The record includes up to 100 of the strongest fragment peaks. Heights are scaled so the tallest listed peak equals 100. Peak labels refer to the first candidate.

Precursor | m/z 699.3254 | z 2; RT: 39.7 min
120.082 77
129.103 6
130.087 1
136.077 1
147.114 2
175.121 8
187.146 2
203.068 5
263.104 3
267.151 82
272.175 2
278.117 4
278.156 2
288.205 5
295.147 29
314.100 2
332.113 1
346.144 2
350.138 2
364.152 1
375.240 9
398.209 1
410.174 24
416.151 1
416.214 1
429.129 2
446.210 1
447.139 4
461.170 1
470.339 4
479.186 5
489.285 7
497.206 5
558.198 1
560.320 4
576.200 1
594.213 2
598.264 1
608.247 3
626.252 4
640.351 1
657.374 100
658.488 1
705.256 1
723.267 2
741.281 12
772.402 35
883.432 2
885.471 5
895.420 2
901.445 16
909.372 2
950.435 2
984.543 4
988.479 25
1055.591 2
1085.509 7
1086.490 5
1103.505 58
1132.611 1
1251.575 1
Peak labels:
657.37,y6
267.15,a2
120.08,Imm-F
1103.51,y10
772.40,y7
295.15,b2
988.48,y9
410.17,b3
901.45,y8
741.28,b6
375.24,y3
175.12,y1
489.29,y4
497.21,b4
1086.49,y10-NH3
203.07,int(DS)
288.21,y2
447.14,int(DSED)
626.25,b5
560.32,y5
263.10,int(FD)
314.10,int(DSE-H2O)
723.27,b6-H2O
350.14,int(FDS)
909.37,b8
883.43,y8-H2O
640.35,y6-NH3
332.11,int(DSE)
Candidates, best first:
#1 FFDSEDPANSLR, almost certain
Calculated monoisotopic mass: 1396.6259 Da | Precursor error: +7.4 ppm | Explained intensity: 88% | From protein: Integral membrane protein 2A (ITM2A, O43736) | Protein positions: 91-102 | Order not fixed by the main ion series: none

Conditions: Species: Homo sapiens. Fragmentation mode: HCD.